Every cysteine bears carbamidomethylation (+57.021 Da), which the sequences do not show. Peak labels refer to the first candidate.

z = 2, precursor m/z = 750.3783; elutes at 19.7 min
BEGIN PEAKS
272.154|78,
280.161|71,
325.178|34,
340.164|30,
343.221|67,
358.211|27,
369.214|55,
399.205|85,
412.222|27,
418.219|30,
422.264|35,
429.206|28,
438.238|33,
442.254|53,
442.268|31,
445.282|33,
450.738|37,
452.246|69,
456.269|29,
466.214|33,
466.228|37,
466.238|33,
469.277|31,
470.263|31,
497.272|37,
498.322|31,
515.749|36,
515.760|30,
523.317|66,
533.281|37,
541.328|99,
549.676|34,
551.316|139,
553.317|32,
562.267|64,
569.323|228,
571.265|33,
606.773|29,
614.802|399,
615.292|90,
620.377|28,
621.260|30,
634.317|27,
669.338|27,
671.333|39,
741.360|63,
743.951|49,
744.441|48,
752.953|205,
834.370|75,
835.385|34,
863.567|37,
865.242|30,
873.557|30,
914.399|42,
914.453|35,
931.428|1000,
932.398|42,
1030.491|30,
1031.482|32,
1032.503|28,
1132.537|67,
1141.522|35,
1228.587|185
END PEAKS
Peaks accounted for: {"399.21": "y3", "562.27": "y4", "834.37": "y7", "931.43": "y8", "466.23": "y8 2+", "1030.49": "y9", "515.76": "y9 2+", "1228.59": "y11", "614.80": "y11 2+", "671.33": "y12 2+", "272.15": "b3", "369.21": "b4", "470.26": "b5", "569.32": "b6", "615.29": "y5-H2O", "914.40": "y8-NH3", "452.25": "b5-H2O", "551.32": "b6-H2O", "541.33": "a6", "741.36": "precursor-H2O 2+"}
Call: TGLPTVPSNAYSHR
Estimated confidence: very strong
Mods: none
Chemical formula: C65H102N20O21
Theoretical neutral mass: 1498.7528 Da
Precursor error: -7.2 ppm
Bonds covered: 8 of 13
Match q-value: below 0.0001
Order taken from the database: T1-G2, S8-A10, S12-R14

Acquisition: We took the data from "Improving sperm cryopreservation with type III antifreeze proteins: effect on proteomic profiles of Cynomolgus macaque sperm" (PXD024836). The digestion used trypsin. Instrument | timsTOF Pro.